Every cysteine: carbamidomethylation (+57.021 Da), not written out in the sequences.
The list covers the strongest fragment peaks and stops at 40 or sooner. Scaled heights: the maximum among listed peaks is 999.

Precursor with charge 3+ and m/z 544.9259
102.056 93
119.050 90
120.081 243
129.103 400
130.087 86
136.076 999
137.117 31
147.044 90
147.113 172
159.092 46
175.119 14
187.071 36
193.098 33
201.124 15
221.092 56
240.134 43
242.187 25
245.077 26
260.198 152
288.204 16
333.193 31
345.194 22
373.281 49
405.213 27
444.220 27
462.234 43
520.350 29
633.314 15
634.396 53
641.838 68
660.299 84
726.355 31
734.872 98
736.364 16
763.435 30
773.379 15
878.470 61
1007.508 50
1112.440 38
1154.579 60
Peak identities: 147.11: y_1, 260.20: y_2, 373.28: y_3, 520.35: y_4, 634.40: y_5, 763.44: y_6, 878.47: y_7, 1007.51: y_8, 1154.58: y_9, 641.84: y_10(2+), 734.87: y_12(2+), 221.09: b_2, 129.10: y_1-H2O, 130.09: y_1-NH3, 242.19: y_2-H2O, 726.36: y_12-NH3(2+), 193.10: a_2, 187.07: int GE, 245.08: int ED, 405.21: int EKF, 462.23: int GEKF, 102.06: E immonium, 120.08: F immonium, 136.08: Y immonium
Top hit: YGEKFEDENFILK as its M+1 isotope 90%
Mods: none
Elemental formula: C76H110N16O24
Intensity explained: 83%
Bonds covered: 12 of 12
Protein: Peptidyl-prolyl cis-trans isomerase A (PPIA, P62937)
Position in protein: 79-91
Observed mass: 1631.756 Da (M+1 peak)
Order not fixed by the main ion series: none

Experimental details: The sample was sourced from Homo sapiens. Precursors were fragmented using HCD.